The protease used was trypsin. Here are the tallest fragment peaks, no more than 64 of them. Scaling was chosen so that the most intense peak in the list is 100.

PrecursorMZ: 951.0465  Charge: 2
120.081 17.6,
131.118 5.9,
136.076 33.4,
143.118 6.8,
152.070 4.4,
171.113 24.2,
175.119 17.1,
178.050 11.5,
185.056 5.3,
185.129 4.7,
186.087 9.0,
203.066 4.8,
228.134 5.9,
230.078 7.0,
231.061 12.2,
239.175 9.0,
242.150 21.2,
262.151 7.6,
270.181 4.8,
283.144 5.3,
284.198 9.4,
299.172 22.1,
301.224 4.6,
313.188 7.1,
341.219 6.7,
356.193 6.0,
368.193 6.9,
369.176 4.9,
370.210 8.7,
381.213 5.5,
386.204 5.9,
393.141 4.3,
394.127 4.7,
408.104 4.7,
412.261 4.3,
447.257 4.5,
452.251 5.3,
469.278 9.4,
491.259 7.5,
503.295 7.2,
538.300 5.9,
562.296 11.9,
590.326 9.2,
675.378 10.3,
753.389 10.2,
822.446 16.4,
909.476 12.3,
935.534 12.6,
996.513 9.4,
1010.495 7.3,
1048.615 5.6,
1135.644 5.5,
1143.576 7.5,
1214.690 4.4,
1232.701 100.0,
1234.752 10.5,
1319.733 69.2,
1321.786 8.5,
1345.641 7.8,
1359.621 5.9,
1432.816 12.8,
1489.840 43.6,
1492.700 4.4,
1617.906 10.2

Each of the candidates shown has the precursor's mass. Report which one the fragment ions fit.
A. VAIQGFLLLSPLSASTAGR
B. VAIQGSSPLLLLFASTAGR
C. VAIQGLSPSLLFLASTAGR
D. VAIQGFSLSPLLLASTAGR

C. For the b and y ions, the match counts are 10 for A, 13 for B, 17 for C and 11 for D.

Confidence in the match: confident, 99%
Fragment annotation:
ion	m/z
y1+	175.119
y5+	491.259
y6+	562.296
y7+	675.378
y8+	822.446
y9+	935.534
y10+	1048.615
y11+	1135.644
y12+	1232.701
y13+	1319.733
y14+	1432.816
y15+	1489.840
y16+	1617.906
b2+	171.113
b3+	284.198
b4+	412.261
b5+	469.278
y12-H2O+	1214.690
b5-NH3+	452.251
b13-H2O+	1321.786
a2+	143.118
int(AI)	185.129
int(QG)	186.087
int(IQ)	242.150
int(IQG)	299.172
int(AIQ)	313.188
int(AIQG)	370.210
int(QGLS)	386.204
immonium F	120.081